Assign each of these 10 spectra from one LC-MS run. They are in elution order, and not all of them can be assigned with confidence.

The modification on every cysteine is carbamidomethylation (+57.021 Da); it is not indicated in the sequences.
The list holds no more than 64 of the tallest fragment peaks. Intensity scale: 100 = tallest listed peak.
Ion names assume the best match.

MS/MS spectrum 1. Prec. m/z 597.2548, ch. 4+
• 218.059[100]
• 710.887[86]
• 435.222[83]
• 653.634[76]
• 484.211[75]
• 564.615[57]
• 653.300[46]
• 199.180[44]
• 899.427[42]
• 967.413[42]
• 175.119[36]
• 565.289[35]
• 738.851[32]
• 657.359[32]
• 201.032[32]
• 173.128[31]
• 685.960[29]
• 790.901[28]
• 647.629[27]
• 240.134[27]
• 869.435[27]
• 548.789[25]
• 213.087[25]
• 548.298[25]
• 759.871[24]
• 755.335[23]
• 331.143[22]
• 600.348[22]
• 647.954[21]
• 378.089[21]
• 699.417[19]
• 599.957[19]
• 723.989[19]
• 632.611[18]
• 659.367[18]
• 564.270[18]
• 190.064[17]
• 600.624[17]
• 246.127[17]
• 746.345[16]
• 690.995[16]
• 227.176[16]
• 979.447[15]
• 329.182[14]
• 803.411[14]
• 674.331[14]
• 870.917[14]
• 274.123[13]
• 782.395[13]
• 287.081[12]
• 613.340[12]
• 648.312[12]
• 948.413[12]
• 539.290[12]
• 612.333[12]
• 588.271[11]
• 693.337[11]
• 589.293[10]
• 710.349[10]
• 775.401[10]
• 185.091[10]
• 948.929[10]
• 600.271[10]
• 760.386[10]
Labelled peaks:
175.119: y1
759.871: y13²⁺
948.413: y16²⁺
632.611: y16³⁺
685.960: y17³⁺
218.059: b2
331.143: b3
600.348: y5-H3PO4
699.417: y6-H3PO4
710.887: y13-H3PO4²⁺
790.901: y14-H3PO4²⁺
870.917: y15-H3PO4²⁺
899.427: y16-H3PO4²⁺
979.447: y17-H3PO4²⁺
190.064: a2
378.089: int(CGC)
Best candidate: GCLCGCCPGHSSQKVS(ph)LKDR [85%]
Formula: C90H153N32O34PS4
Bonds covered: 5 of 19

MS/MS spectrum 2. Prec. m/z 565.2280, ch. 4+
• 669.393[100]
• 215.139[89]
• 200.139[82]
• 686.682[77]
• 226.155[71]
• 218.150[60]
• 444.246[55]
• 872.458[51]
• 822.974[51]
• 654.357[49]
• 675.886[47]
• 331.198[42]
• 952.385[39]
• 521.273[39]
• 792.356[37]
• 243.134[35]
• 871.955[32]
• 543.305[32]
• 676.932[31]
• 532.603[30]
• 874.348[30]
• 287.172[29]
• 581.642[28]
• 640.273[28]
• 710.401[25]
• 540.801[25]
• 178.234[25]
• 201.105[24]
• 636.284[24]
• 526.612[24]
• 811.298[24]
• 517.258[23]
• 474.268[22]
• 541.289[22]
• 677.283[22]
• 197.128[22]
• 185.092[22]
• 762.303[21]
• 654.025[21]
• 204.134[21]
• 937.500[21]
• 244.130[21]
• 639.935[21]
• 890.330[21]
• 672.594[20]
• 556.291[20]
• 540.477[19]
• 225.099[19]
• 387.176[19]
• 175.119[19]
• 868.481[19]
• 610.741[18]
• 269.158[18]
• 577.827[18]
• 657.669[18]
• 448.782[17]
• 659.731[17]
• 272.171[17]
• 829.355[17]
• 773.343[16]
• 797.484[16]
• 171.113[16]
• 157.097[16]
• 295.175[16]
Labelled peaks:
331.198: y3
890.330: y8
659.731: y11²⁺
672.594: y18³⁺
243.134: b2
157.097: y3-H2O²⁺
792.356: y8-H3PO4
952.385: y9-H3PO4
610.741: y11-H3PO4²⁺
762.303: y14-H3PO4²⁺
874.348: y16-H3PO4²⁺
215.139: a2
Best candidate: LEAVSHTSDMHCGYGDS(ph)PSK [90%]
Formula: C89H137N26O37PS2
Bonds covered: 4 of 19

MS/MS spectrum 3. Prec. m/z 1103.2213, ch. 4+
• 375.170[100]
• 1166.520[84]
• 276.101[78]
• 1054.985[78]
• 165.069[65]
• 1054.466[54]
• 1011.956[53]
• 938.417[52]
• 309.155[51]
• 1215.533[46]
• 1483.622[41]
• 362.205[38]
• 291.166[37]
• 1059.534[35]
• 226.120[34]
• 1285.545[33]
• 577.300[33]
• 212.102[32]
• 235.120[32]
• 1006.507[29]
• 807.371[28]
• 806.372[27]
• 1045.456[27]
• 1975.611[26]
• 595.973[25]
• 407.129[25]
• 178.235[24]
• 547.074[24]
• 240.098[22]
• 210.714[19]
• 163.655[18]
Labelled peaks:
291.166: y3
362.205: y4
577.300: y6
807.371: y8
938.417: y9
1483.622: y14
806.372: y15²⁺
1011.956: y19²⁺
276.101: b2
375.170: b3
212.102: b2-CH4SO
407.129: int(PQT(ph))
Best candidate: M(ox)QVDQEEPHTEEQQQQPQT(ph)PAENKAESEEMETSQAGSK [65%]; M(ox)QVDQEEPHT(ph)EEQQQQPQTPAENKAESEEMETSQAGSK [20%]

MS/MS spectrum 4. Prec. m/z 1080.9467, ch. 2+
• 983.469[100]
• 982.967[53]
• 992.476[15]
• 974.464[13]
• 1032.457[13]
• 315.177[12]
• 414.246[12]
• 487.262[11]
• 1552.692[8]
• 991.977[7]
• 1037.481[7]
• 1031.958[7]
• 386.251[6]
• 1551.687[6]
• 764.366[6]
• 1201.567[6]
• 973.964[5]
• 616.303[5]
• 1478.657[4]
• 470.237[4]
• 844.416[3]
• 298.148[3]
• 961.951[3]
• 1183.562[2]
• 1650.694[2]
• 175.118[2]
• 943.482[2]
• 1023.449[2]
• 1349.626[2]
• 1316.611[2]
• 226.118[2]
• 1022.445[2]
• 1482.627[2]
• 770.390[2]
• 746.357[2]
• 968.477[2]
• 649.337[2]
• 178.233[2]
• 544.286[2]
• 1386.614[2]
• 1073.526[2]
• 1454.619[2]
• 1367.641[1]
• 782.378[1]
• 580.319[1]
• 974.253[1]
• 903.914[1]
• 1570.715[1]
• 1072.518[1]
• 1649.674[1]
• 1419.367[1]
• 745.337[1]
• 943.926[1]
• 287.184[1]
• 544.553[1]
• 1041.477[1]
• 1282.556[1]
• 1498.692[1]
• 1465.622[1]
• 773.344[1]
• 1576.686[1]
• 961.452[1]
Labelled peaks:
175.118: y1
487.262: y4
616.303: y5
745.337: y6
844.416: y7
943.482: y8
1072.518: y9
1201.567: y10
1316.611: y11
315.177: b3
414.246: b4
470.237: y4-NH3
1183.562: y10-H2O
1649.674: y14-H3PO4
298.148: b3-NH3
580.319: b6-H3PO4
287.184: a3
386.251: a4
1031.958: prec-H3PO4²⁺
1032.457: prec-H3PO4²⁺+i
1073.526: y9+i
Best candidate: ASRVPS(ph)S(ph)DEEVVEEPQSR [99%]
Formula: C81H135N25O40P2
Bonds covered: 11 of 17

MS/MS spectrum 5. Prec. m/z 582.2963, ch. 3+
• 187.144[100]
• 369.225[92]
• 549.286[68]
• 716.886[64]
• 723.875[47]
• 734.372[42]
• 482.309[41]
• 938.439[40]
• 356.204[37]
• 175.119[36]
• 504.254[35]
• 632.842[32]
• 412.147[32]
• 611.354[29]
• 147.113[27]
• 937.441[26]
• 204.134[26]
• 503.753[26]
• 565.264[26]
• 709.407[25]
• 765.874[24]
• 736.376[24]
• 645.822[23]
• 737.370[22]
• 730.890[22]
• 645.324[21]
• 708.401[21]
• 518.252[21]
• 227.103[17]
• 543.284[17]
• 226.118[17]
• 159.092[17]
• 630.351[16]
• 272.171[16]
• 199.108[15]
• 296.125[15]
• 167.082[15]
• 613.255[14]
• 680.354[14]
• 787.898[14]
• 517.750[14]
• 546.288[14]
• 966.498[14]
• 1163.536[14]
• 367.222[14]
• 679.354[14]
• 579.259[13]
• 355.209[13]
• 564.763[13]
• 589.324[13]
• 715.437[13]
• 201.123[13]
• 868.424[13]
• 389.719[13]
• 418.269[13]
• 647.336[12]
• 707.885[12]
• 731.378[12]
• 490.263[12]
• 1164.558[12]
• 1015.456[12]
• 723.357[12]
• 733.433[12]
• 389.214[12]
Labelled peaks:
147.113: y1
204.134: y2
418.269: y4
589.324: y12²⁺
632.842: y13²⁺
765.874: y15²⁺
201.123: y4-NH3²⁺
716.886: y15-H3PO4²⁺
187.144: a2
Best candidate: TIS(ph)VSGSTAKDTVTIGK [85%]
Formula: C70H126N19O30P
Bonds covered: 6 of 16

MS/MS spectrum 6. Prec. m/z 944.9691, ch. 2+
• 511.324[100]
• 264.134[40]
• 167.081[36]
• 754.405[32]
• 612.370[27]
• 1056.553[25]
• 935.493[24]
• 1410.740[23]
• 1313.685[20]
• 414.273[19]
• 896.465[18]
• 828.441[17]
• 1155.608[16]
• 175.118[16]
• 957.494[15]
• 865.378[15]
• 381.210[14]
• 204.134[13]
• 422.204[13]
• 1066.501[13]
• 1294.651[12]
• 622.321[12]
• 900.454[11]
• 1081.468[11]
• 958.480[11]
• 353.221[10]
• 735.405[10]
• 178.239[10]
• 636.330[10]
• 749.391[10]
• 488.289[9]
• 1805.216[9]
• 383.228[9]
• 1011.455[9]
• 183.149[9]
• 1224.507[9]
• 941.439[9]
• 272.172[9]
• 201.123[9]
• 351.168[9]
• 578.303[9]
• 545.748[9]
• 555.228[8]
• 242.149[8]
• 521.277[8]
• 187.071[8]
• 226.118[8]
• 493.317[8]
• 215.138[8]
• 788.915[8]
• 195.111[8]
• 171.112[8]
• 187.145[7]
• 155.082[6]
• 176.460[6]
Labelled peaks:
204.134: y2
414.273: y4
511.324: y5
612.370: y6
828.441: y8
957.494: y9
1056.553: y10
1155.608: y11
1313.685: y13
1410.740: y14
754.405: y15²⁺
215.138: b2
788.915: y16-H3PO4²⁺
381.210: b4-H3PO4
636.330: b7-H3PO4
735.405: b8-H3PO4
187.145: a2
171.112: int(AV)
195.111: int(PP)
Best candidate: TIS(ph)PPSAVVETDTPPIGK [99%]
Formula: C80H134N19O31P
Bonds covered: 12 of 17

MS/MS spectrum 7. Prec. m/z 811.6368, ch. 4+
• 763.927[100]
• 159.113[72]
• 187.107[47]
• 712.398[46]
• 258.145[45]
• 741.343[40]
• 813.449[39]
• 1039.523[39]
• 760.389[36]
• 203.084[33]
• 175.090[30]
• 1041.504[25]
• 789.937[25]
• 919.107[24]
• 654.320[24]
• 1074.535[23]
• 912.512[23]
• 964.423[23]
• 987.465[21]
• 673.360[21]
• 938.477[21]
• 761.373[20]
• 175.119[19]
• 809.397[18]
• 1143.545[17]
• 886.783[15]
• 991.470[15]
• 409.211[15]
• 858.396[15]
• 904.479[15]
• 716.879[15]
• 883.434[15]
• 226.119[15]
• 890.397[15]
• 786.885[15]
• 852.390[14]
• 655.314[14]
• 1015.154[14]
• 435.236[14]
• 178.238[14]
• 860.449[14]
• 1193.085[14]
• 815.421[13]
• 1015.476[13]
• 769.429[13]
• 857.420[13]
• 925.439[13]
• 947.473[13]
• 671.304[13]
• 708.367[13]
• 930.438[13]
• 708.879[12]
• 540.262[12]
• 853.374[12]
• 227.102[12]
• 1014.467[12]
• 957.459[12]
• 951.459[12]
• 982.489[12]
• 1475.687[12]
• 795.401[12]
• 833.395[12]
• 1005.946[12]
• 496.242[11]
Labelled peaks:
175.119: y1
673.360: y14²⁺
716.879: y15²⁺
760.389: y16²⁺
860.449: y18²⁺
947.473: y20²⁺
1039.523: y22²⁺
1014.467: y31³⁺
203.084: b2
761.373: b8
708.367: y15-NH3²⁺
938.477: y20-H2O²⁺
982.489: y21-NH3²⁺
1193.085: y25-H3PO4²⁺
175.090: a2
258.145: int(VSA)
Best candidate: MAMGVSALTHS(ph)PSSSSISSVSSVASSVGGRPSR [65%]; MAMGVSALT(ph)HSPSSSSISSVSSVASSVGGRPSR [10%]; MAMGVS(ph)ALTHSPSSSSISSVSSVASSVGGRPSR [10%]

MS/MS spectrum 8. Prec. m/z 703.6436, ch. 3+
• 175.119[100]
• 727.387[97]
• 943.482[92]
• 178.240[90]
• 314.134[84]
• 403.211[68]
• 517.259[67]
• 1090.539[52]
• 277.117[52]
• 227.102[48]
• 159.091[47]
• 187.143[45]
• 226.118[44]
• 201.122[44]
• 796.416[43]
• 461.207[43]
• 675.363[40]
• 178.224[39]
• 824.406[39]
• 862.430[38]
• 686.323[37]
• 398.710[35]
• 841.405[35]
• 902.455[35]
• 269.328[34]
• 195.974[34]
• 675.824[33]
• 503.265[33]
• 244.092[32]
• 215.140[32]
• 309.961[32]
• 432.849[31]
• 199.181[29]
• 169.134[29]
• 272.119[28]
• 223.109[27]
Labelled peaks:
175.119: y1
403.211: y3
517.259: y4
727.387: y6
796.416: y7-H3PO4
398.710: y7-H3PO4²⁺
943.482: y8-H3PO4
1090.539: y9-H3PO4
Best candidate: ATENDIYNFFS(ph)PLNPMR [90%]
Formula: C91H134N23O31PS
Bonds covered: 4 of 16

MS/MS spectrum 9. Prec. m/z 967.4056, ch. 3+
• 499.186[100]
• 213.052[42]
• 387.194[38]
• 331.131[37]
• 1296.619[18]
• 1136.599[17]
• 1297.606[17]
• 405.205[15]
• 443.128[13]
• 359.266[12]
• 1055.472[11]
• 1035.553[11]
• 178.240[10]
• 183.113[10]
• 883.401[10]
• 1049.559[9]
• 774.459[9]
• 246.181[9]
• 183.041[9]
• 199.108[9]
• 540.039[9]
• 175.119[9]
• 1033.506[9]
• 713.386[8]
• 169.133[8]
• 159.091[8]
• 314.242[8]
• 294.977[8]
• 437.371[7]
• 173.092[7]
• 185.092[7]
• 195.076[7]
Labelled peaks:
246.181: y2
359.266: y3
1035.553: y8
1136.599: y9
1296.619: y10
159.091: imm(W)
Best candidate: QACS(ph)PCSSQSSSSGICTDFWDLLVK [30%]; QACSPCSSQSSS(ph)SGICTDFWDLLVK [5%]; QACSPCSSQSSSS(ph)GICTDFWDLLVK [5%]; QACSPCSSQS(ph)SSSGICTDFWDLLVK [5%]

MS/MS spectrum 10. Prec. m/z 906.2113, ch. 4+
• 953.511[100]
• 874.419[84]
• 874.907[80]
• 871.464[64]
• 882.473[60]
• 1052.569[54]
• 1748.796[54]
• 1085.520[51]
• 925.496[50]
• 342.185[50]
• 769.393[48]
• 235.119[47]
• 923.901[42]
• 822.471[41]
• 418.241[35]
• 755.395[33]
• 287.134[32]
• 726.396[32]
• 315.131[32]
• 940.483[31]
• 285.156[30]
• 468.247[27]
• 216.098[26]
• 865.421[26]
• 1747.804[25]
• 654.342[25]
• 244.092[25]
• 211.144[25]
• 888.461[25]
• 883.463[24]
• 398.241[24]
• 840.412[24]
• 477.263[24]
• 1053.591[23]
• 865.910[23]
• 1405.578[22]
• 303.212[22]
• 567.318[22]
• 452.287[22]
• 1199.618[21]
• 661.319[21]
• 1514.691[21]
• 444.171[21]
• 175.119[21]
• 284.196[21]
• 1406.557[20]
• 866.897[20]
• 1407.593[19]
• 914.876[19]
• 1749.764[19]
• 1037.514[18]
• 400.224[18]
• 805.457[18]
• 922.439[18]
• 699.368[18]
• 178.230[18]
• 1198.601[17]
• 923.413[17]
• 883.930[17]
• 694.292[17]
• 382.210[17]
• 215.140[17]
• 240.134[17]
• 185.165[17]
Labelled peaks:
303.212: y2
418.241: y3
661.319: y5
871.464: y7
923.413: y15²⁺
342.185: b3
769.393: b7
882.473: b8
953.511: b9
1052.569: b10
400.224: y3-H2O
940.483: y8-H3PO4
1747.804: y15-H3PO4
874.419: y15-H3PO4²⁺
914.876: y15-NH3²⁺
284.196: int(LAV)
285.156: int(NAV)
287.134: int(TNA)
315.131: int(QDA)
398.241: int(NAVI)
452.287: int(PIIQ)
567.318: int(PIIQD)
694.292: int(PHSGWE)
Best candidate: MPIIQDALAVLTNAVIIPHSGWENS(ph)PLQDDRK [85%]; MPIIQDALAVLTNAVIIPHS(ph)GWENSPLQDDRK [5%]
Formula: C157H254N43O51PS
Bonds covered: 10 of 31

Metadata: Species sampled: Mus musculus. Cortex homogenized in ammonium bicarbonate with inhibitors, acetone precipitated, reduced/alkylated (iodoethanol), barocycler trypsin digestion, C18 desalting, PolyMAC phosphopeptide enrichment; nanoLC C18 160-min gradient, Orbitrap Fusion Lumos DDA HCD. Sample conditions: strain: C57; material: sensorimotor cortex homogenate; treatment: alpha-synuclein preformed fibrils; time: 3 months post-injection; extract: phosphopeptide enrichment (PolyMAC). The protease here was trypsin. Peptides were fragmented with HCD and the spectra were recorded on Orbitrap Fusion Lumos.